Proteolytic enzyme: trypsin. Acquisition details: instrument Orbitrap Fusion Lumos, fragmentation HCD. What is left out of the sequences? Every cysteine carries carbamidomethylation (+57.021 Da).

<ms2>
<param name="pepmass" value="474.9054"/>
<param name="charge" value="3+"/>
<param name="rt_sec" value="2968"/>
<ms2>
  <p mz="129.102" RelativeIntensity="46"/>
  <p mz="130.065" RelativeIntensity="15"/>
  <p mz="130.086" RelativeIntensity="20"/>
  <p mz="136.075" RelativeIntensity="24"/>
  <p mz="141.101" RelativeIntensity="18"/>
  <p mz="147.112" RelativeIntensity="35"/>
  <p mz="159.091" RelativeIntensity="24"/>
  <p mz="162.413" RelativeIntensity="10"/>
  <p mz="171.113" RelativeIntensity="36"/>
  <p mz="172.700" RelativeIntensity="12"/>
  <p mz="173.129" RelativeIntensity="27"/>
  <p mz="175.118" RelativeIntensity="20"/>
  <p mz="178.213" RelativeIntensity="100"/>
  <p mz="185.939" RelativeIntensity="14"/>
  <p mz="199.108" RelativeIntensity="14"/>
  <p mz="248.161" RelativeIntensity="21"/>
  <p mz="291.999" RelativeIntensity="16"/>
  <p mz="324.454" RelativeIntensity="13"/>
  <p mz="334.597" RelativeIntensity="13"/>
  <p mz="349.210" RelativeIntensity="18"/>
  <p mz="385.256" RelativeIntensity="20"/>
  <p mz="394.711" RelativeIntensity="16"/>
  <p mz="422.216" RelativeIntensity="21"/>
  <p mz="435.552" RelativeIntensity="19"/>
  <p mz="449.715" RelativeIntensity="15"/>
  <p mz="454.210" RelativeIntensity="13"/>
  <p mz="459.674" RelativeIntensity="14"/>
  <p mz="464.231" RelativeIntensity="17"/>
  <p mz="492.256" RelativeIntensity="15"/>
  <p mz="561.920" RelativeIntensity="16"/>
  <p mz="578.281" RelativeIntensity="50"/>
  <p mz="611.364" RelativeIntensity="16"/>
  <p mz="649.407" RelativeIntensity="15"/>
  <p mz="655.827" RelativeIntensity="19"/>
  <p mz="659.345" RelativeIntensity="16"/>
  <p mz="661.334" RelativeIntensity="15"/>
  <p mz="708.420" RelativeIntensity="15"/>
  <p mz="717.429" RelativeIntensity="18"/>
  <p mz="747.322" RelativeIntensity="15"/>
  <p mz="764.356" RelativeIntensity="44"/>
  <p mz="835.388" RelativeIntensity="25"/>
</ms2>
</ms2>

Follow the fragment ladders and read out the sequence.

The precursor at m/z 474.9054 with charge 3+ has a neutral mass of 1421.694 Da.

Here is the y series, read from the C-terminus and starting from water plus a proton (19.018):
y1 147.112: +128.094 = K
y2 248.161: +101.049 = T
y3 349.210: +101.049 = T
y4 464.231: +115.021 = D
y5 578.281: +114.050 = N
y6 764.356: +186.075 = W
y7 835.388: +71.032 = A
Whole peptide (MH+) minus the last y ion: 587.31 = a stretch that the mass alone does not identify

The b ladder begins at 1.007 (a proton) and is read from the N-terminus:
b2 199.108: +198.101 = a gap (could be P + T, in either order)
b 659.345: +460.237 = a stretch that the mass alone does not identify

Across the two ladders, b 199.108 to the complement of y 835.388: 389.21 = a stretch that the mass alone does not identify

Putting the steps together: [198.101][389.21]AWNDTTK. This is not a full sequence.

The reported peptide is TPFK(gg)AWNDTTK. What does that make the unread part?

TP accounts for the 198.101 gap (calc. 198.100).
FK(gg) accounts for the 389.21 gap (calc. 389.206).
Its calculated mass is 1421.694 Da, and the precursor gives 1421.694.

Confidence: 0.99
Ion assignments:
- y1-H2O, 129.102
- y1-NH3, 130.086
- y1, 147.112
- immonium W, 159.091
- a2, 171.113
- b2, 199.108
- y2, 248.161
- y3, 349.210
- y4, 464.231
- y5, 578.281
- b5, 659.345
- y10²⁺, 661.334
- y6-NH3, 747.322
- y6, 764.356
- y7, 835.388